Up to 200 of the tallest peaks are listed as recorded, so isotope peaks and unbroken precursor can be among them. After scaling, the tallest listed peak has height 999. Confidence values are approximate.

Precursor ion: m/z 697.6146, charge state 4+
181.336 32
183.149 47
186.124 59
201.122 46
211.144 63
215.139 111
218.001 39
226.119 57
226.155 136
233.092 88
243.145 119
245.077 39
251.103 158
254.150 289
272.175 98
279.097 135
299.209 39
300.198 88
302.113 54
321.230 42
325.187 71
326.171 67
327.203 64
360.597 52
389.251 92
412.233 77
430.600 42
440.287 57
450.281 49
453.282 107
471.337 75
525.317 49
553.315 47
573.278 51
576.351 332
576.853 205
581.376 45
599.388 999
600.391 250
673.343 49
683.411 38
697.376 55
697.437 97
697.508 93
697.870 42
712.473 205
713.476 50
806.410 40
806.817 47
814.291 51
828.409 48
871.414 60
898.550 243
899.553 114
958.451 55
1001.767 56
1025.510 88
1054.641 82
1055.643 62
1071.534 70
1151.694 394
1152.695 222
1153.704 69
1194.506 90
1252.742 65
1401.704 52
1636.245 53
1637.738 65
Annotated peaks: 389.251 y3 +NKK | 599.388 y5 +PI | 300.198 y5²⁺ | 712.473 y6 +I | 898.550 y7 +W | 1054.641 y9 +GV | 1151.694 y10 +P | 576.351 y10²⁺ | 1252.742 y11 +T | 683.411 y12²⁺ +I | 279.097 b2 +YD | 1194.506 b10 | 251.103 a2 | 183.149 int(IP-CO) | 211.144 int(IP) | 215.139 int(IT) | 243.145 int(NK) | 245.077 int(DE) | 254.150 int(PGV) | 302.113 int(DW) | 325.187 int(PIN) | 453.282 int(PINK) | 553.315 int(PGVWI) | 576.853 y10²⁺ M+1 | 600.391 y5 M+1 | 713.476 y6 M+1 | 899.553 y7 M+1 | 1055.643 y9 M+1 | 1152.695 y10 M+1 | 1153.704 y10 M+2
Proposed sequence: YDWSGVNKDEVEITPGVWIPINKK, 90%
Elemental formula: C129H195N31O38 | Monoisotopic mass: 2786.4279 Da | Bonds covered: 10 of 23 | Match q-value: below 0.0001 | Neutral mass: 2786.429 Da

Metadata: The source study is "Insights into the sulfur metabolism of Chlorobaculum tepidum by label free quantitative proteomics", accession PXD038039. The sample derives from Chlorobaculum tepidum TLS. The proteins were cleaved with trypsin. These are HCD spectra.